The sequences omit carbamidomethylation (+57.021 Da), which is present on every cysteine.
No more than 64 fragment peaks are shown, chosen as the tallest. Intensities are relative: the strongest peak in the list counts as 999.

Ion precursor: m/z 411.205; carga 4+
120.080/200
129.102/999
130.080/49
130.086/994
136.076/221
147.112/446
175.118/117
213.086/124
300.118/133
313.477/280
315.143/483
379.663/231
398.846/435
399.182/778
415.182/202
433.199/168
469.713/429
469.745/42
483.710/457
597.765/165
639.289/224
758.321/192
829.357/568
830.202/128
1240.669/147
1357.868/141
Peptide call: HRYGDEAHLDTTVK
Conf.: high, 90%
Other contenders: none in contention
Calculated mass: 1640.7907 Da
Intensity explained: 67%
Backbone bonds with an ion: 6 of 13
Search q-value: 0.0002
Organism: Phaeodactylum tricornutum
Neutral mass: 1640.791 Da
Peak identities:
120.080/200 = unknown
129.102/999 = y1-H2O
130.080/49 = unknown
130.086/994 = y1-NH3
136.076/221 = Imm-Y
147.112/446 = y1
175.118/117 = unknown
213.086/124 = unknown
300.118/133 = unknown
313.477/280 = unknown
315.143/483 = b5(2+)
379.663/231 = b6(2+)
398.846/435 = b10(3+)
399.182/778 = unknown
415.182/202 = b7(2+)
433.199/168 = unknown
469.713/429 = unknown
469.745/42 = unknown
483.710/457 = b8(2+)
597.765/165 = b10(2+)
639.289/224 = b11-H2O(2+)
758.321/192 = b6
829.357/568 = b7
830.202/128 = unknown
1240.669/147 = unknown
1357.868/141 = unknown

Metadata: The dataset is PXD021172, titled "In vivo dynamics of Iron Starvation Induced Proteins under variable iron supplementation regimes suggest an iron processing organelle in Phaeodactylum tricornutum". Sample from Phaeodactylum tricornutum. Protein cleavage by trypsin. The mass spectrometer used for acquisition was Q Exactive Plus.